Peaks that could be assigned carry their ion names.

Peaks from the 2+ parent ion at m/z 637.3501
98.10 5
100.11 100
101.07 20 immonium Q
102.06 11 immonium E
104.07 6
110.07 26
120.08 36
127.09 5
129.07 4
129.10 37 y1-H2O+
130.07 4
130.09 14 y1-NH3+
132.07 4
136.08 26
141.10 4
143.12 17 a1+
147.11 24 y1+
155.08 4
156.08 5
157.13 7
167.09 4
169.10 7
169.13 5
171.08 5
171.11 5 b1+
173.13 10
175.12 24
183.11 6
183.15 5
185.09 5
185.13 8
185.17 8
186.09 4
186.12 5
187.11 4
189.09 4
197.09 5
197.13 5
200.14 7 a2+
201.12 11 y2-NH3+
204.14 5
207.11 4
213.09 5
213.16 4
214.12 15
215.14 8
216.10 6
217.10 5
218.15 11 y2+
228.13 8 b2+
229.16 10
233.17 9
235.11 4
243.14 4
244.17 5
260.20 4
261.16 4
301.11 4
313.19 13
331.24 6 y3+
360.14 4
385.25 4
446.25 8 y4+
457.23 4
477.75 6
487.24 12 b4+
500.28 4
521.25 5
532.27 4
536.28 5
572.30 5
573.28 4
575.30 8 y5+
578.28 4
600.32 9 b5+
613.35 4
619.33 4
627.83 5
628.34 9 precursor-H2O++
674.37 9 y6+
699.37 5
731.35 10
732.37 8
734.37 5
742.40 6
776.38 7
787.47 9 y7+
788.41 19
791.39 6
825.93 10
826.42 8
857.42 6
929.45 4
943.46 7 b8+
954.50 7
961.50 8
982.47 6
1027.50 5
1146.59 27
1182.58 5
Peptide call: [+57.0215]-LGQMLVEDIAK, probability 0.80; LGQM[+57.0215]LVEDIAK, probability 0.10
The site of the modification is ambiguous.
Protein: Glutathione hydrolase 5 proenzyme (GGT5, P36269)
Taxon: Homo sapiens

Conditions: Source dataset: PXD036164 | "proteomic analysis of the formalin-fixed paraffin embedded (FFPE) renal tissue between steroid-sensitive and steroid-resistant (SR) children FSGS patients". The sample was prepared from Homo sapiens. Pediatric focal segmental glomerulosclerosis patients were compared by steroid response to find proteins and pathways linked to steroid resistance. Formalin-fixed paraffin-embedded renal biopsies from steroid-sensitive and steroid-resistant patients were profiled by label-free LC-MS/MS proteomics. Sample details: material: kidney biopsy, formalin-fixed paraffin-embedded; clinical group: focal segmental glomerulosclerosis (children). Protein digestion was performed with trypsin. The instrument in this experiment was Q Exactive HF; ions were fragmented by HCD.